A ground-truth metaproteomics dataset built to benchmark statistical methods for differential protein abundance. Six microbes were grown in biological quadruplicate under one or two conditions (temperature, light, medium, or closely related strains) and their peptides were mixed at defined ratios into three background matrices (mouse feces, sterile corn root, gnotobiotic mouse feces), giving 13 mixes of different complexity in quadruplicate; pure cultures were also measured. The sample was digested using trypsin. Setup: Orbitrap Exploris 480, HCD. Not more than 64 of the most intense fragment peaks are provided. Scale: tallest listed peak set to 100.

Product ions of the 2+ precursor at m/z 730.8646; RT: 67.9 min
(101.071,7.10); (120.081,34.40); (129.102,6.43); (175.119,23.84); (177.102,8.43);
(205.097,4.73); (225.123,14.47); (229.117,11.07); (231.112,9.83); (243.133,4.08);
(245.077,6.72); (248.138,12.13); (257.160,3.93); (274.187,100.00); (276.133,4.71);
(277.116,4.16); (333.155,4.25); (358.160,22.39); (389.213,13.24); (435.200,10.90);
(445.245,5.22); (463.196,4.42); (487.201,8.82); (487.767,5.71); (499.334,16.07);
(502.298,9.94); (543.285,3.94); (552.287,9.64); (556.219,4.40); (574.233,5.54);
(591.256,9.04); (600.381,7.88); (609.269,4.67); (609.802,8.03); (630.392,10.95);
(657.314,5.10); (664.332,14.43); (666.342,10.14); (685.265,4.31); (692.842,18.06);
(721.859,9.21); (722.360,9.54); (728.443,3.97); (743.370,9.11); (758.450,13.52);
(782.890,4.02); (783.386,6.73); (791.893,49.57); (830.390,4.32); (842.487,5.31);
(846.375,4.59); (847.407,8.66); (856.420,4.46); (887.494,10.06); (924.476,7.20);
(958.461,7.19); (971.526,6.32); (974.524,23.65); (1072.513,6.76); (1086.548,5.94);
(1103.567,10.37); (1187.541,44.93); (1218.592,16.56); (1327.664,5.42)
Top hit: [Acetyl]-SLDESEQKIDVR
Posterior probability: 99%
Not ruled out: n/a
Modified residues: acetylation on the N-terminus
Chemical formula: C60H101N17O25
Monoisotopic mass: 1459.7155 Da
Precursor mass error: -0.6 ppm
Intensity explained: 58%
Bonds covered: 11 of 11
Neutral mass: 1459.715 Da
Annotation:
274.187 → y2+
1187.541 → b10+
175.119 → y1+
974.524 → y8+
358.160 → b3+
1218.592 → y10+
225.123 → b2-H2O+
758.450 → y6+
389.213 → y3+
229.117 → int(LD)
630.392 → y5+
1103.567 → y9+
666.342 → y11++
887.494 → y7+
502.298 → y4+
552.287 → y9++
722.360 → p-H2O++ M+1
721.859 → p-H2O++
487.201 → b4+
609.802 → y10++
101.071 → Imm-Q
1072.513 → b9+
245.077 → int(DE)
1086.548 → y9-NH3+
487.767 → y8++
574.233 → b5+
556.219 → b5-H2O+
685.265 → b6-H2O+
243.133 → b2+
543.285 → y9-H2O++
257.160 → y2-NH3+
Probable co-eluting peptide: QFGFEPTGPGSDENQTPVKR [z=3] - b2+ 276.133, b3+ 333.155, y4+ 499.334, y5+ 600.381, b5+ 609.269, y6+ 728.443, y7+ 842.487, y8+ 971.526, y12+ 1327.664